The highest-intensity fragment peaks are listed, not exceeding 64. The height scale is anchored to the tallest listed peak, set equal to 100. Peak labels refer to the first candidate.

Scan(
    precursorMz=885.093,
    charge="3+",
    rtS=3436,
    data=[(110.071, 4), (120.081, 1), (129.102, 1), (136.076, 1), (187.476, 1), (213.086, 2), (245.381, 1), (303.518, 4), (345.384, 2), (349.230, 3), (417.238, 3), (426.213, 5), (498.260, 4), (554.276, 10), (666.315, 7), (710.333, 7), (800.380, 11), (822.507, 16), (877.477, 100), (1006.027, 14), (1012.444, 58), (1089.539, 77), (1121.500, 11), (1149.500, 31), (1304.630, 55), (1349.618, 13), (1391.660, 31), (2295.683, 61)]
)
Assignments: y(3) +LER at 417.238; y(7) at 877.477; y(9) +PD at 1089.539; y(11) +SQ at 1304.630; y(12) +S at 1391.660; b(3) +(+27.99)-LFH at 426.213; b(4) +Q at 554.276; b(8) at 1012.444; b(9) +H at 1149.500; b(11) +LS at 1349.618; b(11)-H2O^2 at 666.315; a(9) at 1121.500; int PD at 213.086; immonium H at 110.071; immonium F at 120.081; immonium Y at 136.076
Best match: (+27.99)-LFHQQSDQHLSSQPDPYTVLER, 0.35

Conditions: Source organism: Chlamydomonas reinhardtii. Sample details: material: cells, membrane-enriched pellet; treatment: control (UV-B blocked); time: 16 h; medium: High Salt Medium. Proteins were digested with trypsin. Acquired on Q Exactive HF.